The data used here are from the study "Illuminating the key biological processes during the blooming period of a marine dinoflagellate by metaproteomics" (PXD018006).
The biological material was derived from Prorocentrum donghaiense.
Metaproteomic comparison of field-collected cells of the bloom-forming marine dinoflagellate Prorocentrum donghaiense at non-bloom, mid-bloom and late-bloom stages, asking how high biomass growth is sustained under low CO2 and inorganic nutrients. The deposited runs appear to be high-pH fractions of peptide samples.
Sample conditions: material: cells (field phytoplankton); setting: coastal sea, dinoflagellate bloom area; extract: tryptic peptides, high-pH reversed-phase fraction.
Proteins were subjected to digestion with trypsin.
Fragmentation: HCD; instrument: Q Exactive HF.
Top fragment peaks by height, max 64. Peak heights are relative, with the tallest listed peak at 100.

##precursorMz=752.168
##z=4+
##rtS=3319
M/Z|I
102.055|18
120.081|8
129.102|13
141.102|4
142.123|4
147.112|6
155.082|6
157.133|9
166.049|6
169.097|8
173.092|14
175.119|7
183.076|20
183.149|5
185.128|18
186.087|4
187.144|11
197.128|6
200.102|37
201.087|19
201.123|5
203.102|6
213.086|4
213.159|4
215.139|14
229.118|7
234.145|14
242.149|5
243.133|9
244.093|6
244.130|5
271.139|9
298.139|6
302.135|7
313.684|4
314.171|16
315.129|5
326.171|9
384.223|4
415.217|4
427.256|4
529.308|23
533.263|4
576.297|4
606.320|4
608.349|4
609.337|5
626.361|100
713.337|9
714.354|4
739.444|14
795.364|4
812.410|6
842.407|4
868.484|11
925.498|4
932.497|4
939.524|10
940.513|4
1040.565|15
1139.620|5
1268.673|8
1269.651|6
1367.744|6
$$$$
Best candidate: LAELGLAKDEVEVLETAALTAELPPGSLR (strong, 90%)
PTMs: none
Elemental formula: C133H225N33O45
Bonds covered: 13 of 28
Protein match: phosphoenolpyruvate carboxylase (PCOR1329_LOCUS59042, A0ABN9VP32)
Measured neutral mass: 3004.643 Da
Identified fragments:
- 175.119: y1
- 529.308: y5
- 626.361: y6
- 313.684: y6^2+
- 739.444: y7
- 868.484: y8
- 939.524: y9
- 185.128: b2
- 314.171: b3
- 427.256: b4
- 1040.565: b10
- 1139.620: b11
- 1268.673: b12
- 1367.744: b13
- 608.349: y6-H2O
- 609.337: y6-NH3
- 925.498: y18-NH3^2+
- 157.133: a2
- 155.082: int. PG
- 173.092: int. TA
- 183.076: int. AE-H2O
- 187.144: int. LT-CO
- 197.128: int. LT-H2O
- 201.087: int. AE
- 201.123: int. SL
- 213.159: int. VL
- 215.139: int. LT
- 229.118: int. EV
- 242.149: int. GLA
- 243.133: int. EL
- 244.130: int. KD
- 302.135: int. ETA
- 415.217: int. LETA
- 102.055: imm E